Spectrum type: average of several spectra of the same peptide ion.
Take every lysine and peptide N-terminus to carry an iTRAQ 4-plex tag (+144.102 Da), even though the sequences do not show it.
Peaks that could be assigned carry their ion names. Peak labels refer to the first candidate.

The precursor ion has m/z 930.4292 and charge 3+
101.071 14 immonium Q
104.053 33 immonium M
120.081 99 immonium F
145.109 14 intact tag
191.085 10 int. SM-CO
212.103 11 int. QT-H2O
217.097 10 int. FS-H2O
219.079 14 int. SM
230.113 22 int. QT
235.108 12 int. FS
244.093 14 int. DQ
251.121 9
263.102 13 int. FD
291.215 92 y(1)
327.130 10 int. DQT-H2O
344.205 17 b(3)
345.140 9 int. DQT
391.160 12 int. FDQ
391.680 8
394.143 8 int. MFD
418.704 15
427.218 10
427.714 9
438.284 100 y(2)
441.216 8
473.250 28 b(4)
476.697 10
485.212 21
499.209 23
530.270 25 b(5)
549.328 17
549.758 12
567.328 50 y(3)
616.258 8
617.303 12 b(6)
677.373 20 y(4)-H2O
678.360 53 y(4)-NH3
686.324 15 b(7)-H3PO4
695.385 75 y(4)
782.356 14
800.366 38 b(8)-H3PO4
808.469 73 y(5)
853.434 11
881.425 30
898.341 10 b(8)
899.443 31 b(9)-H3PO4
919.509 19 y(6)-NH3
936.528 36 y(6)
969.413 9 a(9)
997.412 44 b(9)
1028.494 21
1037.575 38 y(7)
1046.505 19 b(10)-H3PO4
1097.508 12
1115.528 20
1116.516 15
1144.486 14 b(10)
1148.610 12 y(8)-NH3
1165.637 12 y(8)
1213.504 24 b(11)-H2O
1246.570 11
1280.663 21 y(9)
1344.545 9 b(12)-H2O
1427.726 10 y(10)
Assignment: AGAEGSS(ph)NVFSMFDQTQIQEFK - 90%; alternatively AGAEGS(ph)SNVFSMFDQTQIQEFK - 10%
These differ only in where the modification sits.
Elemental formula: C113[13C]6H182N29[15N]2O42PS | Bond coverage: 17 of 21 | Protein match: Myosin regulatory light chain 11 (Myl11, P97457) | Species: Mus musculus

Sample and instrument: Sampled organism(s): Mus musculus. Fragmentation mode: HCD.